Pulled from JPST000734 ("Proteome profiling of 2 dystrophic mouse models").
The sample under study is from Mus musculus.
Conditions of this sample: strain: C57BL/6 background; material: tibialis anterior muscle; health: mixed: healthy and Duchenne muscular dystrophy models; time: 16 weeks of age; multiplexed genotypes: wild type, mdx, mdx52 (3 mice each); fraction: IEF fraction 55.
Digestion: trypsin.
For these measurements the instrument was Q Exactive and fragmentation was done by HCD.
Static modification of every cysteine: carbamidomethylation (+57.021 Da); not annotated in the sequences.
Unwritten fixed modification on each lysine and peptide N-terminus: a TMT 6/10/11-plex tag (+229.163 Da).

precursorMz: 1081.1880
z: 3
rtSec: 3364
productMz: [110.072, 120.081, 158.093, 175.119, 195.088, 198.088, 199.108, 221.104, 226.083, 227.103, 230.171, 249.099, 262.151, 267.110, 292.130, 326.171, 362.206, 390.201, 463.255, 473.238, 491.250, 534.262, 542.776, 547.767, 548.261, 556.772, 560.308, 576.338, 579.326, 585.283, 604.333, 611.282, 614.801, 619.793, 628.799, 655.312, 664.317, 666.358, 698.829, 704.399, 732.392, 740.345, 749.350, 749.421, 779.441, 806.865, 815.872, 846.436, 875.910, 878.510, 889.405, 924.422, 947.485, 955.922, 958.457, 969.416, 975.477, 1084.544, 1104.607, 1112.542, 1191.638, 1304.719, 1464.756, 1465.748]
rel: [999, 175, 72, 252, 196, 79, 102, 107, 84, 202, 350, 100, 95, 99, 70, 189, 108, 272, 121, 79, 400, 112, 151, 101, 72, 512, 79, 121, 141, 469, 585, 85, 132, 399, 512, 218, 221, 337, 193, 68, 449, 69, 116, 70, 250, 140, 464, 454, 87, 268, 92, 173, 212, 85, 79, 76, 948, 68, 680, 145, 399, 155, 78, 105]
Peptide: CTIQNEHGSASTDFCLSPEVLSGFISR - 0.99
Modifications: only the fixed ones | Chemical formula: C135[13C]4H218N37[15N]O47S2 | Calculated monoisotopic mass: 3240.5383 Da | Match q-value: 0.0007 | From protein: Alpha-protein kinase 3 (Alpk3, Q924C5) | Position in protein: 1323-1349 | Measured neutral mass: 3240.542 Da | Residues the ladder does not order: S11-D13, P18-E19, G23-I25
Fragment annotation: {"immonium H": 110.072, "immonium F": 120.081, "y1-NH3": 158.093, "y1": 175.119, "int HG": 195.088, "int PE-CO": 199.108, "int PE": 227.103, "intact tag": 230.171, "int EH-H2O": 249.099, "y2": 262.151, "int EH": 267.110, "int SGF": 292.130, "int PEV": 326.171, "a1": 362.206, "b1": 390.201, "a2": 463.255, "b2-H2O": 473.238, "b2": 491.250, "b7-H2O++": 547.767, "b7-NH3++": 548.261, "b7++": 556.772, "a3": 576.338, "y5": 579.326, "b8++": 585.283, "b3": 604.333, "b9-H2O++": 619.793, "b9++": 628.799, "b10-H2O++": 655.312, "b10++": 664.317, "y6": 666.358, "b11-H2O++": 698.829, "a4": 704.399, "b4": 732.392, "b12-H2O++": 749.350, "y7": 779.441, "b13-H2O++": 806.865, "b13++": 815.872, "b5": 846.436, "y8": 878.510, "b14++": 889.405, "a6": 947.485, "b6-NH3": 958.457, "b15++": 969.416, "b6": 975.477, "a7": 1084.544, "y10": 1104.607, "b7": 1112.542, "y11": 1191.638, "y12": 1304.719, "y13": 1464.756, "y13 isotope": 1465.748}